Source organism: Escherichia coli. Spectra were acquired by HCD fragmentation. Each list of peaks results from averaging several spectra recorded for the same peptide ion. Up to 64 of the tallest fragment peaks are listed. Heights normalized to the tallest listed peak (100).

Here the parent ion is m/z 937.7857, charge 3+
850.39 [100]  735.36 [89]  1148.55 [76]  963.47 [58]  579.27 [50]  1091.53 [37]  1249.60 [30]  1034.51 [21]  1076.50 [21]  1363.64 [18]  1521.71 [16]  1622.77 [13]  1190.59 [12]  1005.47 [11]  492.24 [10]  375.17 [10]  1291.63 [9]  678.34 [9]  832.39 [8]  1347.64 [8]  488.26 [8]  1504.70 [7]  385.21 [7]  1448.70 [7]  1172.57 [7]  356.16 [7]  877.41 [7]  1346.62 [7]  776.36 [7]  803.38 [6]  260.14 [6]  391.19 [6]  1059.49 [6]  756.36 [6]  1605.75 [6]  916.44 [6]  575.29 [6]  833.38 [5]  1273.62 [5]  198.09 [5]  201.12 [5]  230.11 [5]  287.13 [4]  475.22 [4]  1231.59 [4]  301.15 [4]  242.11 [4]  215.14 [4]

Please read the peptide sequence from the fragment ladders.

The precursor sits at m/z 937.7857 with charge 3+, so the neutral mass is 2810.335 Da.

y series from the C-terminal end, starting value H2O + H+ (19.018):
y ion 391.19: +372.17 = a gap consistent with W + W
y ion 492.24: +101.05 = T
y ion 579.27: +87.03 = S
y ion 678.34: +99.07 = V
y ion 735.36: +57.02 = G
y ion 850.39: +115.03 = D
y ion 963.47: +113.08 = L/I
y ion 1034.51: +71.04 = A
y ion 1091.53: +57.02 = G
y ion 1148.55: +57.02 = G
y ion 1249.60: +101.05 = T
y ion 1363.64: +114.04 = N
y ion 1521.71: +158.07 = maybe A + S, or G + T; order not shown
y ion 1622.77: +101.06 = T
The gap from the last y ion to the whole peptide (MH+) is 1188.57, which corresponds to a stretch of undetermined residues

b ions read from the N-terminal end; the starting point is a proton (1.007):
b2 260.14: +259.13 = maybe K + M; order not shown
b3 375.17: +115.03 = D
b4 488.26: +113.09 = L/I
b5 575.29: +87.03 = S
b7 776.36: +201.07 = maybe N + S; order not shown
b8 877.41: +101.05 = T
b9 1005.47: +128.06 = Q
b10 1076.50: +71.03 = A
b ion 1448.70: +372.20 = a stretch of undetermined residues

Given the precursor mass, the b ion at 1076.50 and the y ion at 1622.77 break bonds that are 113.08 apart: L/I

Putting the steps together: {259.13}DLS{201.07}TQALT{158.07}NTGGALDGVST{372.17}. This is not a full sequence. Any L could be I.

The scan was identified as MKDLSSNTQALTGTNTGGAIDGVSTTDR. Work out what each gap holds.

259.13: MK, 259.135 by calculation
201.07: SN, 201.075 by calculation
158.07: GT, 158.069 by calculation
372.17: TDR, 372.176 by calculation
The peptide's calculated mass is 2810.335 Da.

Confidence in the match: near certain
Peak labels:
mz,ion
201.12,int(LS)
215.14,int(LT)
230.11,int(TQ)
260.14,b2
287.13,int(TGGA)
301.15,int(TQA)
375.17,b3
385.21,int(IDGV)
391.19,y3
475.22,y4-NH3
488.26,b4
492.24,y4
575.29,b5
579.27,y5
678.34,y6
735.36,y7
776.36,b7
850.39,y8
877.41,b8
963.47,y9
1005.47,b9
1034.51,y10
1076.50,b10
1091.53,y11
1148.55,y12
1172.57,b11-NH3
1231.59,y13-H2O
1249.60,y13
1273.62,b12-NH3
1346.62,y14-NH3
1347.64,y14-NH3 13C
1363.64,y14
1448.70,b14
1504.70,y16-NH3
1521.71,y16
1605.75,y17-NH3
1622.77,y17